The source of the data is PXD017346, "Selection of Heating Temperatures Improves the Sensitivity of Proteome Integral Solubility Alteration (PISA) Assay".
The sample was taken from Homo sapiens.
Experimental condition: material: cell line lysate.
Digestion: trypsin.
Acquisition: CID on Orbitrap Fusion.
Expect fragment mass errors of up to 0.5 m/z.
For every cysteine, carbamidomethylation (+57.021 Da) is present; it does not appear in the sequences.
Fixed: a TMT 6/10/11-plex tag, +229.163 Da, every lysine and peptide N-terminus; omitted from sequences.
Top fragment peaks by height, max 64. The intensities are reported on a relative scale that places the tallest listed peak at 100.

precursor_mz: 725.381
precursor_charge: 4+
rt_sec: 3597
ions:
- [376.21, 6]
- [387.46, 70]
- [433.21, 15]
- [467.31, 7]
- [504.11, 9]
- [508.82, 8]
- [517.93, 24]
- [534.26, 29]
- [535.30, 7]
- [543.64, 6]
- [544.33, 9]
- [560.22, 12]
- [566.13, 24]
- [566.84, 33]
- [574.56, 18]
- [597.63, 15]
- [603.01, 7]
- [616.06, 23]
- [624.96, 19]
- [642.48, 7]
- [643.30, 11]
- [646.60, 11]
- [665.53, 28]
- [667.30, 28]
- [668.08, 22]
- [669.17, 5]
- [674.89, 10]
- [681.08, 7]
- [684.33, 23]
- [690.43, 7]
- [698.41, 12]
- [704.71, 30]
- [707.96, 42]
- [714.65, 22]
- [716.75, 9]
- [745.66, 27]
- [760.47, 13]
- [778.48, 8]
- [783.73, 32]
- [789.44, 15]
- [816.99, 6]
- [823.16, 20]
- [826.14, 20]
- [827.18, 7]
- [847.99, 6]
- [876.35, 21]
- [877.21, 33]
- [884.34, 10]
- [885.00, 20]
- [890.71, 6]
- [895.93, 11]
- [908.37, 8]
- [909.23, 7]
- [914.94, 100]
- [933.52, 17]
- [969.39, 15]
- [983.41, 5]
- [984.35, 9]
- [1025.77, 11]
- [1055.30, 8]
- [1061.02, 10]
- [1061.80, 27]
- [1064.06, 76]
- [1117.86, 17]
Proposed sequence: KADCTITMADSDFLALMTGK with a sodium ion in place of a proton (+21.982 Da); the site is not settled (confidence 90%)
Protein: Sterol carrier protein 2 (SCP2, P22307); Location: 492-511; Organism: Homo sapiens; Measured neutral mass: 2897.495 Da
Fragment annotation: y1 at 376.21, b3++ at 387.46, y2 at 433.21, b4++ at 467.31, b5++ at 517.93, y3 at 534.26, y3 M+1 at 535.30, b6++ at 574.56, b7++ at 624.96, y4 at 665.53, y10++ at 667.30, b8++ at 690.43, y12++ or y5-H2O at 760.47, y5 at 778.48, b10++ at 783.73, y13-H2O++ at 816.99, y13++ at 826.14, y14++ at 876.35, b4 at 933.52, b13++ at 969.39, y16++ at 983.41, b14++ at 1025.77, b15++ at 1061.02, b16++ at 1117.86